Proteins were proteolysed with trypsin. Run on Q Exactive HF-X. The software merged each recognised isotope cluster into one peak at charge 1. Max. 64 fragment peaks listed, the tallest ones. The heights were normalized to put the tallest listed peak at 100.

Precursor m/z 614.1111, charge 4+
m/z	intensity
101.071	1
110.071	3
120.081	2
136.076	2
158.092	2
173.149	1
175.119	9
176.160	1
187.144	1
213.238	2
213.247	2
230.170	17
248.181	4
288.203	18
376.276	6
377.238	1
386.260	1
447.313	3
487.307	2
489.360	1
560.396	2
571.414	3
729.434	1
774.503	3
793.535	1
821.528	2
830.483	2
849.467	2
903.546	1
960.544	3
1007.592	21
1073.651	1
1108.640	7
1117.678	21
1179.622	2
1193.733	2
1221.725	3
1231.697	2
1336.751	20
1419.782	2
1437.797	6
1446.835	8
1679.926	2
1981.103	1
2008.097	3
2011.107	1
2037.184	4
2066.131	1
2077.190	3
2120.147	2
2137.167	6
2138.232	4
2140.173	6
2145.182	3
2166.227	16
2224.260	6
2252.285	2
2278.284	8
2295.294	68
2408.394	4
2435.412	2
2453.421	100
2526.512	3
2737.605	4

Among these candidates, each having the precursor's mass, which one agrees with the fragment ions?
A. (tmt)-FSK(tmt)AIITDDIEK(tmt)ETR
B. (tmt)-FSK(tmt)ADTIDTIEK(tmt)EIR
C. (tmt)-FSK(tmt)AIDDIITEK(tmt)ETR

Final answer: B, (tmt)-FSK(tmt)ADTIDTIEK(tmt)EIR. Counting the matched b and y ions gives 4 for A, 17 for B and 4 for C.

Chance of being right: 99%
Fragment ions:
m/z 120.081: immonium F
m/z 158.092: y1-NH3
m/z 175.119: y1
m/z 230.170: intact tag
m/z 288.203: y2
m/z 377.238: b1
m/z 729.434: internal IEK(tmt)E
m/z 774.503: y4
m/z 793.535: a3
m/z 821.528: b3
m/z 903.546: y5
m/z 1007.592: b5
m/z 1108.640: b6
m/z 1117.678: y7
m/z 1193.733: a7
m/z 1221.725: b7
m/z 1336.751: b8
m/z 1419.782: b9-H2O
m/z 1437.797: b9
m/z 1446.835: y10
m/z 1679.926: b11
m/z 2037.184: b12
m/z 2077.190: y14
m/z 2138.232: a13
m/z 2166.227: b13
m/z 2453.421: precursor